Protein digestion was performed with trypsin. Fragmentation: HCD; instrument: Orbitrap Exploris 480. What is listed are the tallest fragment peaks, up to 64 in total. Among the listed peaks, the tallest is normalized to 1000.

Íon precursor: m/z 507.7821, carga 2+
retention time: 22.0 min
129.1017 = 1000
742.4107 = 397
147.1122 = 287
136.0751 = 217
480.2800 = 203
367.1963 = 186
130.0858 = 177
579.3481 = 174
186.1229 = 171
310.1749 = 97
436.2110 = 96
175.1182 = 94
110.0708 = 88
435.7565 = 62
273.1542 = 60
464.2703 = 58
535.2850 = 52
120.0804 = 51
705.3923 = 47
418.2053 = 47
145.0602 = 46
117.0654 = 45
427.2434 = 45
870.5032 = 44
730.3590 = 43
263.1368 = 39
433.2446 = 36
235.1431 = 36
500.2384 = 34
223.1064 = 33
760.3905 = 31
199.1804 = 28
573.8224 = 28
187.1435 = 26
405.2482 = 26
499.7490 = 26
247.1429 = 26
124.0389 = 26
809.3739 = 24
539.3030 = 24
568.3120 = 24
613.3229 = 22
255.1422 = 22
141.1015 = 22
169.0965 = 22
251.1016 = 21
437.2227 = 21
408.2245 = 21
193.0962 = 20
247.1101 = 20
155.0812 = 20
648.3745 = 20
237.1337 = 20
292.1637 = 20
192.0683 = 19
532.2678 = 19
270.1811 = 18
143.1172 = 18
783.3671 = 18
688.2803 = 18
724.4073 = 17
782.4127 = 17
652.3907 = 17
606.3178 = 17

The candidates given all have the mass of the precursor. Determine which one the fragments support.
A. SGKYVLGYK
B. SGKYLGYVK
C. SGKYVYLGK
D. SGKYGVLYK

A; SGKYVLGYK. The matched b and y ions number 14 for A, 10 for B, 11 for C and 11 for D.

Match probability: 0.99
Explained peaks: 129.1017 = y1-H2O, 742.4107 = y6, 147.1122 = y1, 136.0751 = Imm-Y, 480.2800 = y4, 367.1963 = y3, 130.0858 = y1-NH3, 579.3481 = y5, 186.1229 = internal GK, 310.1749 = y2, 435.7565 = y7^2, 273.1542 = b3, 464.2703 = y8^2, 535.2850 = b5, 705.3923 = b7, 418.2053 = b4-H2O, 145.0602 = b2, 117.0654 = a2, 427.2434 = y7-NH3^2, 870.5032 = y7, 263.1368 = internal YV, 433.2446 = internal YVLG, 235.1431 = internal YV-CO, 255.1422 = b3-H2O, 648.3745 = b6, 292.1637 = y2-H2O, 270.1811 = internal VLG